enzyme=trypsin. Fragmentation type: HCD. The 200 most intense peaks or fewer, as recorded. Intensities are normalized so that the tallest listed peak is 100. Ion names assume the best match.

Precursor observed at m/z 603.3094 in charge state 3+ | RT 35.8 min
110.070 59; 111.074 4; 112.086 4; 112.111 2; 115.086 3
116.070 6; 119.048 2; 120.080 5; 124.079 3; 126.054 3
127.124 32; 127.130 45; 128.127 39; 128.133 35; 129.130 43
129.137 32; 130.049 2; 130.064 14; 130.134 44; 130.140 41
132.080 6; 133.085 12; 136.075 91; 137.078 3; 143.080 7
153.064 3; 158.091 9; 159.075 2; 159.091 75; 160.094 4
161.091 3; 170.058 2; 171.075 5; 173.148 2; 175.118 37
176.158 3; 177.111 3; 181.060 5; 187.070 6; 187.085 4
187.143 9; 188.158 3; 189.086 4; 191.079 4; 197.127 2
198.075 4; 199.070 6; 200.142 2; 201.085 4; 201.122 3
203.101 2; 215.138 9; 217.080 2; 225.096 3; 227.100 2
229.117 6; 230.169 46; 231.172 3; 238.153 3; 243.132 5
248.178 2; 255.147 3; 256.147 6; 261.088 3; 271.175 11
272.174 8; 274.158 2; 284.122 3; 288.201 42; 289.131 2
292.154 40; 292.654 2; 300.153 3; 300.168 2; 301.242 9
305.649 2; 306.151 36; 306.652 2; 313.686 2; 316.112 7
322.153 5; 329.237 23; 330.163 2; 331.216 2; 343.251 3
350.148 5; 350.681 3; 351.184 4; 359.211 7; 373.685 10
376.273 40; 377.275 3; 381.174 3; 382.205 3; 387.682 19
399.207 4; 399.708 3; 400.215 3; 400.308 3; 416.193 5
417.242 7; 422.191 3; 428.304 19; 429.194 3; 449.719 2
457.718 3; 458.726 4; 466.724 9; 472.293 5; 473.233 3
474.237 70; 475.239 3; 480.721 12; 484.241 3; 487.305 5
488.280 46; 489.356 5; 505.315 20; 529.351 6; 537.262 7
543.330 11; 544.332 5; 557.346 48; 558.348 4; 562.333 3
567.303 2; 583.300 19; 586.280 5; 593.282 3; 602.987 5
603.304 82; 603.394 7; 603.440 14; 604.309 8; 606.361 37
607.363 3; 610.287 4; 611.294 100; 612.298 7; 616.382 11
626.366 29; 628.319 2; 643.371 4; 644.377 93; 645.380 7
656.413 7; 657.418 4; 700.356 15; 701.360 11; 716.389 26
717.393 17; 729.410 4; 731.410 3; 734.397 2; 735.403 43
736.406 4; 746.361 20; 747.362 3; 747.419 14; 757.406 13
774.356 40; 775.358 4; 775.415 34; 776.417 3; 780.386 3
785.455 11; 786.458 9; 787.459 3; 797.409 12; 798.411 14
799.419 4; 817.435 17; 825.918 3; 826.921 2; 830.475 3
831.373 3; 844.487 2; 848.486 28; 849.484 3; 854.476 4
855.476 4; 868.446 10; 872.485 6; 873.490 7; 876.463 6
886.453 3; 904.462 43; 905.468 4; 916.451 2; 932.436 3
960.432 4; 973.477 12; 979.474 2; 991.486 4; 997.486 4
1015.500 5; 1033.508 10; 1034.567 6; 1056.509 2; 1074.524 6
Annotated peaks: y1 = 376.27 | y2 = 505.32 | y3 = 606.36 | y4 = 735.40 | y5 = 848.49 | y6 = 1034.57 | b1 = 359.21 | b2 = 474.24 | b3 = 611.29 | b3²⁺ = 306.15 | b4 = 774.36 | b4²⁺ = 387.68 | b5 = 960.43 | b5²⁺ = 480.72 | b6²⁺ = 537.26 | y2-H2O = 487.31 | y4-H2O = 717.39 | y5-H2O = 830.48 | b3-H2O = 593.28 | a1 = 331.22 | a3 = 583.30 | a4 = 746.36 | a5 = 932.44 | precursor²⁺ = 904.46 | internal LE-CO = 215.14 | internal LE = 243.13 | internal WL-CO = 272.17 | internal WL = 300.17 | internal YW-CO = 322.15 | internal YW = 350.15 | imm. H = 110.07 | imm. Y = 136.08 | imm. W = 159.09 | cleaved tag = 230.17 | reporter = 127.12 | reporter = 127.13 | reporter = 128.13 | reporter = 128.13 | reporter = 129.13 | reporter = 129.14 | reporter = 130.13 | reporter = 130.14 | imm. H isotope = 111.07 | imm. Y isotope = 137.08 | imm. W isotope = 160.09 | cleaved tag isotope = 231.17 | b3²⁺ isotope = 306.65 | y1 isotope = 377.28 | b2 isotope = 475.24 | y3 isotope = 607.36 | b3 isotope = 612.30 | y4 isotope = 736.41 | a4 isotope = 747.36 | b4 isotope = 775.36 | y5 isotope = 849.48
ID: (+229.16)-EDHYWLETEK(+229.16)
ID confidence: 0.99
Modifications: a TMT 6/10/11-plex tag on the N-terminus and a TMT 6/10/11-plex tag on K10; Calculated mass: 1806.9194 Da; Precursor mass error: -7.2 ppm; Residues whose order the peaks leave open: none